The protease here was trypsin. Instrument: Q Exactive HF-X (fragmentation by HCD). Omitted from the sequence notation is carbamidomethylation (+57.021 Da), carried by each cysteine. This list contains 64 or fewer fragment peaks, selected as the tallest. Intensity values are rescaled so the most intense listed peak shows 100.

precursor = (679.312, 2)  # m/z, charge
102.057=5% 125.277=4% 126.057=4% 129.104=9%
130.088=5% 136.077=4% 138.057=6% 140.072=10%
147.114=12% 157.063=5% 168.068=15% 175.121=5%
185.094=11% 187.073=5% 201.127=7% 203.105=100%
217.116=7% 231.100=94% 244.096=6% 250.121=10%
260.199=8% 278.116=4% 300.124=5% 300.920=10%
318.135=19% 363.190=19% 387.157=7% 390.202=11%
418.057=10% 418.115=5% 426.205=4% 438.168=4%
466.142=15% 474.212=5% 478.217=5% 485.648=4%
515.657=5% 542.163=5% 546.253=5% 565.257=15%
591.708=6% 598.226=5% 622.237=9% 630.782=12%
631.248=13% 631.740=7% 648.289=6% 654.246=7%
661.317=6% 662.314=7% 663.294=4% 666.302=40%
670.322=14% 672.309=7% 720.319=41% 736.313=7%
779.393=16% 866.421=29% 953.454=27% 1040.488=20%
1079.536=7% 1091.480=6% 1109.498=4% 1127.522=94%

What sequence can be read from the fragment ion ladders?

Precursor (2+) at m/z 679.312: neutral mass 1356.609 Da.

Take water plus a proton (19.018) as the start and read the y series from the C-terminus:
y1 147.114: +128.096 = K
y3 363.190: +216.076 = a gap that may be D + T, or E + S (this step gives no order)
y4 478.217: +115.027 = D
y5 565.257: +87.040 = S
y6 666.302: +101.045 = T
y7 779.393: +113.091 = L/I
y8 866.421: +87.028 = S
y9 953.454: +87.033 = S
y10 1040.488: +87.034 = S
y11 1127.522: +87.034 = S
Spacing between the final y ion and MH+: 230.09 = a gap that may be E + T, or M + V (this step gives no order)

Take a proton (1.007) as the start and read the b series from the N-terminus:
b2 231.100: +230.093 = a gap that may be E + T, or M + V (this step gives no order)
b3 318.135: +87.035 = S

Reading, N- to C-terminus: [230.093]SSSSLTSD[216.076]K (unresolved stretches are given as masses). Leu and Ile weigh the same, so both are written L.

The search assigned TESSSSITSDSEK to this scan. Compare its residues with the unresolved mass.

The gap of 230.093 is TE, calculated 230.090.
The gap of 216.076 is SE, calculated 216.075.
Calculated mass 1356.589 Da; observed 1356.609 Da.

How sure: 99%
Assigned peaks:
| m/z | ion |
|---|---|
| 203.105 | a2 |
| 1127.522 | y11 |
| 231.100 | b2 |
| 666.302 | y6 |
| 866.421 | y8 |
| 953.454 | y9 |
| 1040.488 | y10 |
| 363.190 | y3 |
| 318.135 | b3 |
| 779.393 | y7 |
| 565.257 | y5 |
| 147.114 | y1 |
| 390.202 | y7 2+ |
| 129.104 | y1-H2O |
| 387.157 | b4-H2O |
| 201.127 | internal-SI |
| 648.289 | y6-H2O |
| 478.217 | y4 |
| 300.124 | b3-H2O |
| 130.088 | y1-NH3 |
| 102.057 | immonium E |
| 1109.498 | y11-H2O |